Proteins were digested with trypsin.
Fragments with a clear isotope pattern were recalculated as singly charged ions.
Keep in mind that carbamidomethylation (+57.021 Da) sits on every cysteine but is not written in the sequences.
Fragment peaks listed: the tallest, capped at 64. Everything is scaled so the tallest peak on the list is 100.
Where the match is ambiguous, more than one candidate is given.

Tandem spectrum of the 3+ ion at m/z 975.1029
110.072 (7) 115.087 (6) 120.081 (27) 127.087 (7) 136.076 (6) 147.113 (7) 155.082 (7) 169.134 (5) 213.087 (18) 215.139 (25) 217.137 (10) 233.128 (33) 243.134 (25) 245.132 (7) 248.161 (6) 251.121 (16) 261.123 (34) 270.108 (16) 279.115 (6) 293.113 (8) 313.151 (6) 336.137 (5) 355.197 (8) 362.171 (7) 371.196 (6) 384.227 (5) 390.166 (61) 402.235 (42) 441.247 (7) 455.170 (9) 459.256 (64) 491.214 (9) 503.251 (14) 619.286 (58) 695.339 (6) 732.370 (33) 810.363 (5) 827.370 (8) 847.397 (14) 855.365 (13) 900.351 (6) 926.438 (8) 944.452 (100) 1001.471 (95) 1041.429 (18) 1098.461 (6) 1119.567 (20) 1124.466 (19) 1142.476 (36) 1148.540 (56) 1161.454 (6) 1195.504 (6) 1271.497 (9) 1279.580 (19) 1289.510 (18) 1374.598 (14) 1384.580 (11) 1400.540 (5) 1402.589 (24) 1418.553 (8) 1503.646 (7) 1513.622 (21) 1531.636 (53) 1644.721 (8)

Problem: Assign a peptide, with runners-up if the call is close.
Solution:
1) LEQTDMHGETPYEIMFGPDICGPGTK (very high)

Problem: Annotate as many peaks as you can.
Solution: 944.452 is y9 | 1001.471 is y10 | 459.256 is y5 | 390.166 is internal PYE | 619.286 is y6 | 1148.540 is y11 | 1531.636 is b13 | 402.235 is y4 | 1142.476 is b10 | 261.123 is internal PY | 732.370 is y7 | 233.128 is internal PY-CO | 120.081 is imm F | 243.134 is b2 | 215.139 is a2 | 1402.589 is b12 | 1513.622 is b13-H2O | 1279.580 is y12 | 1124.466 is b10-H2O | 1041.429 is b9 | 213.087 is internal PD | 270.108 is internal GPD | 251.121 is internal MF-CO | 1374.598 is a12 | 847.397 is y8 | 503.251 is internal PYEI | 855.365 is b7 | 1384.580 is b12-H2O | 217.137 is internal IM-CO | 491.214 is internal ETPY | 455.170 is internal MHGE | 827.370 is a7 | 926.438 is y9-H2O | 293.113 is internal YE | 1644.721 is b14 | 362.171 is internal TPY | 110.072 is imm H | 441.247 is y5-H2O | 245.132 is internal IM | 127.087 is internal GP-CO | 1503.646 is a13 | 147.113 is y1 | 155.082 is internal GP | 371.196 is b3 | 279.115 is internal MF | 136.076 is imm Y | 248.161 is y2 | 313.151 is internal GPGT | 384.227 is y4-H2O | 336.137 is internal MFG